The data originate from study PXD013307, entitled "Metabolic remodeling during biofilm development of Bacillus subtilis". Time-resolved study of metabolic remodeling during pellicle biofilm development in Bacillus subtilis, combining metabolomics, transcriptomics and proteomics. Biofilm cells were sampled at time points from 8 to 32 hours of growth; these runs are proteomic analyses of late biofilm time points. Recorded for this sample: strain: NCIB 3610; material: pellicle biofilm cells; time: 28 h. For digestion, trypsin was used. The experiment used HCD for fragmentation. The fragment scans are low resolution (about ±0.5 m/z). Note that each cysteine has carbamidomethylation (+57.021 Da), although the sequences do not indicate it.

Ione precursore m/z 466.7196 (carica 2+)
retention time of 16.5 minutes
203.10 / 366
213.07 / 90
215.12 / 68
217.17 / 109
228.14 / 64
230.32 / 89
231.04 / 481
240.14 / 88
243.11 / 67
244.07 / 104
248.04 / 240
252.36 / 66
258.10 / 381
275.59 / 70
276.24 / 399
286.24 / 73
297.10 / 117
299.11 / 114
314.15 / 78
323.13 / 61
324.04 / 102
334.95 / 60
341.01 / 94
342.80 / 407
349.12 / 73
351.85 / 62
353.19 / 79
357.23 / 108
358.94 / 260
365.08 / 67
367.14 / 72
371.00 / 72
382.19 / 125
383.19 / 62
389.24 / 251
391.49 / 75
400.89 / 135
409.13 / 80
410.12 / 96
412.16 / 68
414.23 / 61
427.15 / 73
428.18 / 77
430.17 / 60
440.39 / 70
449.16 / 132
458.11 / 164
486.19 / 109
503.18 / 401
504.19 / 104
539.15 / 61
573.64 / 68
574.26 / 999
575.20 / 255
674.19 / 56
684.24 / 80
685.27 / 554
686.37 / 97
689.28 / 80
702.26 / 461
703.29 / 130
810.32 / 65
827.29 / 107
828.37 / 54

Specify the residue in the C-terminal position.
K = lysine.

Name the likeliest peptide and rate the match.
DDQANIEK
Est. probability: 99%
Not ruled out: none in contention

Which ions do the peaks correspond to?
{"203.10": "a2", "213.07": "b2-H2O", "231.04": "b2", "276.24": "y2", "341.01": "b3-H2O", "358.94": "b3", "389.24": "y3", "412.16": "b4-H2O", "430.17": "b4", "486.19": "y4-NH3", "503.18": "y4", "504.19": "y4 iso1", "574.26": "y5", "575.20": "y5 iso1", "684.24": "y6-H2O", "702.26": "y6", "703.29": "y6 iso1"}

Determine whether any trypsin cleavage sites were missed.
Zero.

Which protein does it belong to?
dITP/XTP pyrophosphatase (ysnA, P94558), residues 98 to 105.

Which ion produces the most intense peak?
For m/z 574.26, the assignment is y5: the last 5 residues (ANIEK), charge 1+.

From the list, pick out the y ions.
y2, y3, y4, y5 and y6.